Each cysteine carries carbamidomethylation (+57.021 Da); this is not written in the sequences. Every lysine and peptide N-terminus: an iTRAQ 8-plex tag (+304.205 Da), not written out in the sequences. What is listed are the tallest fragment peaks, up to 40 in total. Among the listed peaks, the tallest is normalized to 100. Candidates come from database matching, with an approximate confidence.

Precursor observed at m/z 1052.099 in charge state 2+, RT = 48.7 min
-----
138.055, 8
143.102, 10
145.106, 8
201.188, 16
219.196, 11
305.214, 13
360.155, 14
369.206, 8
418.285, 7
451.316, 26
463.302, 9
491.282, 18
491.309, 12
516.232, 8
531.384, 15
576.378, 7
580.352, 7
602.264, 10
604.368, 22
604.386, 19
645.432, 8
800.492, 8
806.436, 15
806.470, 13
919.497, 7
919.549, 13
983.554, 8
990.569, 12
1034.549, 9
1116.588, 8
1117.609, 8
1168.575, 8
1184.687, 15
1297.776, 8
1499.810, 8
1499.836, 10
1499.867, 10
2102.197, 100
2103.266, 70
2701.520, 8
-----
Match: WLPVAELALPEEK
Confidence: near certain, 99%
Mods: only the fixed ones
Chemical formula: C85[13C]14H159N21[15N]2O26
Matched intensity: 31%
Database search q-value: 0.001
Measured neutral mass: 2102.183 Da
Annotated peaks: 451.316 y1, 604.368 b2, 491.282 b1, 1184.687 b8, 806.470 y4, 919.549 y5, 305.214 cleaved tag, 990.569 y6, 1499.867 y11, 463.302 a1, 800.492 b4, 1297.776 b9, 576.378 a2, 580.352 y2

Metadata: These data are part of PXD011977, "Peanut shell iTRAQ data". Source organism: Arachis hypogaea. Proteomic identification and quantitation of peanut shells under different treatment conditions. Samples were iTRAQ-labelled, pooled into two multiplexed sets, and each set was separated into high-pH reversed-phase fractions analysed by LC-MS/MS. The sample: run type: fraction series; material: shell; extract: high-pH reversed-phase peptide fraction; itraq channels: mixed treatment conditions. Protease used: trypsin. MS used: TripleTOF 5600.